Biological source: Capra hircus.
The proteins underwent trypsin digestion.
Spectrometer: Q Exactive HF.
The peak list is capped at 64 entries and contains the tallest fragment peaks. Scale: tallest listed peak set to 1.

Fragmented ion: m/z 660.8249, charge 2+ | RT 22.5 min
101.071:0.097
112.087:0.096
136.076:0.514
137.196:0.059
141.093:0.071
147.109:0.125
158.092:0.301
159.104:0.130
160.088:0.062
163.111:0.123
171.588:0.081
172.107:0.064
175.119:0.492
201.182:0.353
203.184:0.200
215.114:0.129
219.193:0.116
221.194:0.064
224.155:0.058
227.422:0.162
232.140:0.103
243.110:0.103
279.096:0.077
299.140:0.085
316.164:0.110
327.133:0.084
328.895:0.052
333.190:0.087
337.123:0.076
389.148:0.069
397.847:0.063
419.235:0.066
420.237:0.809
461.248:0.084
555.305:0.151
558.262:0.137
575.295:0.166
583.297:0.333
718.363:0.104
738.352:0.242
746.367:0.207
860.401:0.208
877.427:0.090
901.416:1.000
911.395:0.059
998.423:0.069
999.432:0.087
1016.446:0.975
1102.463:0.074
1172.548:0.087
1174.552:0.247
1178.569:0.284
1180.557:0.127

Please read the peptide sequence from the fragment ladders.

Precursor m/z 660.8249, charge 2+, neutral mass 1319.635 Da.

y series | from C-terminus | start H2O + H+ (19.018):
y1 175.119: +156.101 = R
y2 232.140: +57.021 = G
y3 333.190: +101.050 = T
y4 461.248: +128.058 = Q
y5 575.295: +114.047 = N
y6 738.352: +163.057 = Y
y7 901.416: +163.064 = Y
Taking the last y ion from MH+ leaves 419.23 = D with the terminal +304.21

b series (read from the N-terminus; start 1.007, a proton):
b1 420.237: +419.230 = D with the terminal +304.21
b2 583.297: +163.060 = Y
b3 746.367: +163.070 = Y
b4 860.401: +114.034 = N

Matched to [iTRAQ8plex]-DYYNQTGR, 1319.641 Da calc.

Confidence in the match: confident
Labelled peaks:
y7 901.416
b1 420.237
imm Y 136.076
y1 175.119
b2 583.297
y1-NH3 158.092
y6 738.352
b4 860.401
b3 746.367
y5 575.295
a2 555.305
y5-NH3 558.262
y2-NH3 215.114
y3-NH3 316.164
a3 718.363
y2 232.140
internal NQ 243.110
imm Q 101.071
imm R-NH3 112.087
y3 333.190
internal YY-CO 299.140
internal YY 327.133
y4 461.248